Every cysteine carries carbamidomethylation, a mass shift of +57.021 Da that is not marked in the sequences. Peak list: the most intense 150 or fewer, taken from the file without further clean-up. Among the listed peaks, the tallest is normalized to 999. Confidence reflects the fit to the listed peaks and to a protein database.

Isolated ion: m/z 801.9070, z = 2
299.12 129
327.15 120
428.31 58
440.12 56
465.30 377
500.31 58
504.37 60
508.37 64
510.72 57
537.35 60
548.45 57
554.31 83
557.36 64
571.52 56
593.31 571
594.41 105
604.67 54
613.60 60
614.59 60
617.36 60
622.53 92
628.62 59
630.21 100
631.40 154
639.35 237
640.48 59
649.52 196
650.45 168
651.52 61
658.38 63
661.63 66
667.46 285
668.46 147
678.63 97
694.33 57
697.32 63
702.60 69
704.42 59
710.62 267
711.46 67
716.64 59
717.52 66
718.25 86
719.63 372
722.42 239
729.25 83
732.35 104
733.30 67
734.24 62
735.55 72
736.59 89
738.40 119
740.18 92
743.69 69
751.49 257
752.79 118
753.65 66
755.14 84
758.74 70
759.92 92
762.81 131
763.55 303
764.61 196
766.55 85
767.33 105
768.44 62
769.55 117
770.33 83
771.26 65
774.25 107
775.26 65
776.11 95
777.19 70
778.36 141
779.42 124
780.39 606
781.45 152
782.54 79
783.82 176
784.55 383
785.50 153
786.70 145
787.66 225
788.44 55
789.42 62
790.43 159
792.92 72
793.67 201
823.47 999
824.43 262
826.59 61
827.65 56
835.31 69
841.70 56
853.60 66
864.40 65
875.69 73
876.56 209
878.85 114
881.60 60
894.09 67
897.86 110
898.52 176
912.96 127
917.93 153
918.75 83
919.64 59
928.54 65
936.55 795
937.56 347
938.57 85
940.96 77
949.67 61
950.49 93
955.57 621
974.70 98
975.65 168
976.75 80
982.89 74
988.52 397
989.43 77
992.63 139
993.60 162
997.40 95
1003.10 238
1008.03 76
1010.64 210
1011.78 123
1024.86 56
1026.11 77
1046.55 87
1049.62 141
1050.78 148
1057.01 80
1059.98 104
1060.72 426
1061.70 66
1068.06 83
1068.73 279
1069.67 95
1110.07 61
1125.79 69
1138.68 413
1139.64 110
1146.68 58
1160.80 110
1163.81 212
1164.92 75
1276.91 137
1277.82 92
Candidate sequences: {"YYLNLITEKPSDF": "99%"}
Formula: C76H111N15O23 | Explained intensity: 36% | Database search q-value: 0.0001 | Protein's organism: Staphylococcus aureus | Observed mass: 1601.799 Da | Order not shown by the fragments: P10-D12
Fragment assignments:
y4	465.30
y5	593.31
y6	722.42
y7	823.47
y8	936.55
y9	1049.62
y10	1163.81
b2	327.15
b4	554.31
b5	667.46
b6	780.39
b7	881.60
b8	1010.64
b9	1138.68
b12 2+	719.63
y6-H2O	704.42
y10-NH3	1146.68
b4-NH3	537.35
b8-H2O	992.63
b8-NH3	993.60
a2	299.12
a7	853.60
y5 isotope	594.41
b5 isotope	668.46
b6 isotope	781.45
y7 isotope	824.43
y8 isotope	937.56
b8 isotope	1011.78
b9 isotope	1139.64
y10 isotope	1164.92

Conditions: The specimen is from Staphylococcus aureus subsp. aureus str. Newman. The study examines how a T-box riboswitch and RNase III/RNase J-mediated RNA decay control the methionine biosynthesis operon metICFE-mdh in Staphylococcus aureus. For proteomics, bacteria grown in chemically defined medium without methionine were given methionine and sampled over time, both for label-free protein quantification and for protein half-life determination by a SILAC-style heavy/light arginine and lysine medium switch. Peptides were generated by digestion with trypsin. Peptides were fragmented with CID. Fragment tolerance: 0.5 m/z.